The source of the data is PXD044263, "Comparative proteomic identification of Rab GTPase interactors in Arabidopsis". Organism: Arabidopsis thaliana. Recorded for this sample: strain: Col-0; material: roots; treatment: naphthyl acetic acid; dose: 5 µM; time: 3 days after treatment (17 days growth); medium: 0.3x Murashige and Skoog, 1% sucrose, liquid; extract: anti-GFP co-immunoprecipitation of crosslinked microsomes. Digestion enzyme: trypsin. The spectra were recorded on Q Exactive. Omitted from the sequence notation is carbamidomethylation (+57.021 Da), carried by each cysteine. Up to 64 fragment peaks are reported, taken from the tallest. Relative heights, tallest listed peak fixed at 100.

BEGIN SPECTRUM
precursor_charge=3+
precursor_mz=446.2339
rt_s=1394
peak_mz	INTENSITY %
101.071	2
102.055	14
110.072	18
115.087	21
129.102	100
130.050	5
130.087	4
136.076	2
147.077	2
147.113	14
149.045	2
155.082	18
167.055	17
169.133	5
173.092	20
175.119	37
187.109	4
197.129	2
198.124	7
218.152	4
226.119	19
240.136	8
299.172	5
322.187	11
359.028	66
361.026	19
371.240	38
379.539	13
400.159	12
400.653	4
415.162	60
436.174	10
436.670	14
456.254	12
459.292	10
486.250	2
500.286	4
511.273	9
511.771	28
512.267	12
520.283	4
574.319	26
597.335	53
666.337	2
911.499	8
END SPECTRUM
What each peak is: y5 at 597.335; y3 at 371.240; y1 at 175.119; y9-NH3 2+ at 511.771; a2 at 173.092; a1 at 102.055; y10 3+ at 379.539; y8 2+ at 456.254; y9-H2O 2+ at 511.273; y8 at 911.499; y5 2+ at 299.172; y4 at 500.286; y9 2+ at 520.283; immonium Q at 101.071
Putative IDs:
1. EAPQGEKPEPVR (99%)
Elemental formula: C57H93N17O20 | Calculated monoisotopic mass: 1335.6783 Da | Precursor error: +1.2 ppm | Matched intensity: 33% | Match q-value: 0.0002 | Order not shown by the fragments: E1-A2, G5-K7, P10-V11